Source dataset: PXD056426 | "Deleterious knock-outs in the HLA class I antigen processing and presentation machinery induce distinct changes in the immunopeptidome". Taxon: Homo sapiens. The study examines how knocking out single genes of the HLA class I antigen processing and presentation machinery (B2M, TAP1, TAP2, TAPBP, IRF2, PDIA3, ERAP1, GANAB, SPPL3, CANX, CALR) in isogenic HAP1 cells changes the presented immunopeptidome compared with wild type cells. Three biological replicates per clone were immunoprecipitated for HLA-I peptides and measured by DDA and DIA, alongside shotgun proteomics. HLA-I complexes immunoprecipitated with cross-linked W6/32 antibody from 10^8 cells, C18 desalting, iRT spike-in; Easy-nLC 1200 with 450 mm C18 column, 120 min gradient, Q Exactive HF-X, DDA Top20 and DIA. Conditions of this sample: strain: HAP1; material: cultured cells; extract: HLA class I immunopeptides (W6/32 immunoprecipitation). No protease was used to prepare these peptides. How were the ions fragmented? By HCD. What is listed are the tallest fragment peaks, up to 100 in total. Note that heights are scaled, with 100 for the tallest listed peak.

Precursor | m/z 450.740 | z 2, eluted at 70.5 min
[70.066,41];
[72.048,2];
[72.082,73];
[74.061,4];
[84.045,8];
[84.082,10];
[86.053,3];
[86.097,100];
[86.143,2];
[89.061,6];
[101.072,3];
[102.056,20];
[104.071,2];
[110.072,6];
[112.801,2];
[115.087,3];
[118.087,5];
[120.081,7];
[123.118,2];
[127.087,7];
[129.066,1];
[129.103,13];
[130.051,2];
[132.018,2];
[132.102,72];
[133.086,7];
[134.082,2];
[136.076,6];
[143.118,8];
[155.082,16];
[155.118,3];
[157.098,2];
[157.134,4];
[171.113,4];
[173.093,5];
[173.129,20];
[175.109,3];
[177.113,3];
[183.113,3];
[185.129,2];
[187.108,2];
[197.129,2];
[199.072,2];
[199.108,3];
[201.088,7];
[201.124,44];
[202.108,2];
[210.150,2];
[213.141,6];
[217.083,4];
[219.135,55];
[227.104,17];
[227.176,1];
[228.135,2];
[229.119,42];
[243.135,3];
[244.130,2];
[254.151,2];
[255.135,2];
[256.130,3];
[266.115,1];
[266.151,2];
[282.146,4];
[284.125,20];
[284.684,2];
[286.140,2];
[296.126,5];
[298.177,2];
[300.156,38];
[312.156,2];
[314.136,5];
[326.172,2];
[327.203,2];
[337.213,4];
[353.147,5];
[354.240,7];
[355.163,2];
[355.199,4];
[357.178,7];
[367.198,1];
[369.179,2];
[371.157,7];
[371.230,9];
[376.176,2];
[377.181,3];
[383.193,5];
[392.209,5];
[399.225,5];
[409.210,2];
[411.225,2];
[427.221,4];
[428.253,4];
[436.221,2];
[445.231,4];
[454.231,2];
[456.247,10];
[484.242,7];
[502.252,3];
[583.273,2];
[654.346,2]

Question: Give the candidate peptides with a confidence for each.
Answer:
1. VEAVGPESL (99%)

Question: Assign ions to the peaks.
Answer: 70.066 imm. P | 72.082 imm. V | 84.045 imm. E-H2O | 86.097 imm. L/I | 102.056 imm. E | 127.087 int. GP-CO | 129.103 int. VG-CO | 132.102 y1 | 143.118 int. AV-CO | 155.082 int. GP | 157.098 int. VG | 171.113 int. AV | 173.093 int. EA-CO | 199.072 int. ES-H2O | 199.108 int. PE-CO | 201.088 int. EA | 201.124 a2 | 217.083 int. ES | 219.135 y2 | 227.104 int. PE | 228.135 int. AVG | 229.119 b2 | 254.151 int. VGP | 266.115 int. GPE-H2O | 282.146 b3-H2O | 284.125 int. GPE | 296.126 int. PES-H2O | 300.156 b3 | 314.136 int. PES | 357.178 int. EAVG | 371.157 int. GPES | 371.230 a4 | 383.193 int. VGPE | 399.225 b4 | 427.221 y4-H2O | 428.253 a5 | 445.231 y4 | 456.247 b5 | 484.242 y5-H2O | 502.252 y5 | 654.346 y7-H2O

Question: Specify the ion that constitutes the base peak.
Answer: The peak at m/z 86.097 is imm. L/I: the immonium ion of leucine or isoleucine.

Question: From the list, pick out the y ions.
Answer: y1, y2, y4 and y5.

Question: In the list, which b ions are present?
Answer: b2, b3, b4 and b5.

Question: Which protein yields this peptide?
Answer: Rho family-interacting cell polarization regulator 1 (RIPOR1, Q6ZS17), residues 469 to 477.